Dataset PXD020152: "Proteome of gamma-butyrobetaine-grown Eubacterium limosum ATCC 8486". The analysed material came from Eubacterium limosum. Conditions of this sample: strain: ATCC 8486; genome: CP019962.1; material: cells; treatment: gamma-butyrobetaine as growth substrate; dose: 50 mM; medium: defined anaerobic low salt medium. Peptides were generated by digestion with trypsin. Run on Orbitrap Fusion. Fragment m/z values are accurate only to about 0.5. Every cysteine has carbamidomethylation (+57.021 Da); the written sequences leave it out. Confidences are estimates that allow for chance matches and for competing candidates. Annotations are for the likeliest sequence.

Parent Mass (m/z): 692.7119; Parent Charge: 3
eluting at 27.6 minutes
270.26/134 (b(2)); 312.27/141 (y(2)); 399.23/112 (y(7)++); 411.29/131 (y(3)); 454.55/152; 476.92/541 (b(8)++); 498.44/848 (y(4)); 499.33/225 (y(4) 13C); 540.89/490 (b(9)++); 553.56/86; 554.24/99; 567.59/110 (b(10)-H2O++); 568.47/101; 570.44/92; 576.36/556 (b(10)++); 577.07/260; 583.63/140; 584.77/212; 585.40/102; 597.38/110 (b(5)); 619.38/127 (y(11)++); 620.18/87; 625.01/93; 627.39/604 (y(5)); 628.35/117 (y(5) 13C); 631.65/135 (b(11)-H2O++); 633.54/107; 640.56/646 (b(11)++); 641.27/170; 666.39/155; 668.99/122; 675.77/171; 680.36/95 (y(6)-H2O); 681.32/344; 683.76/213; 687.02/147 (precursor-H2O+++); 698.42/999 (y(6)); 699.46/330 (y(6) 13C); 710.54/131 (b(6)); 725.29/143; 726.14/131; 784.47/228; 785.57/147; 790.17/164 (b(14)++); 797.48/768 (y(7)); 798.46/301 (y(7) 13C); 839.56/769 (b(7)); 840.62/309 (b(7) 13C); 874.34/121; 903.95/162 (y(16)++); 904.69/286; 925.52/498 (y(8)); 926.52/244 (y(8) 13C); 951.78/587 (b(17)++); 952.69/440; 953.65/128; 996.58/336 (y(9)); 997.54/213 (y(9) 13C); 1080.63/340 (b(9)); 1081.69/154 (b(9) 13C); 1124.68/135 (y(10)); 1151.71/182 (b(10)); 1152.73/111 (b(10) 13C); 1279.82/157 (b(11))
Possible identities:
  IRPETLELQAQVAESVHR	confident, 99%
Theoretical neutral mass: 2075.1124 Da; Mass error: +0.7 ppm; Intensity explained: 74%; Cleavages seen: 14 of 17; Protein match: Diol dehydratase small subunit (pduE, A0AAC9QT38); Measured neutral mass: 2075.114 Da; Order not shown by the fragments: I1-R2, P3-T5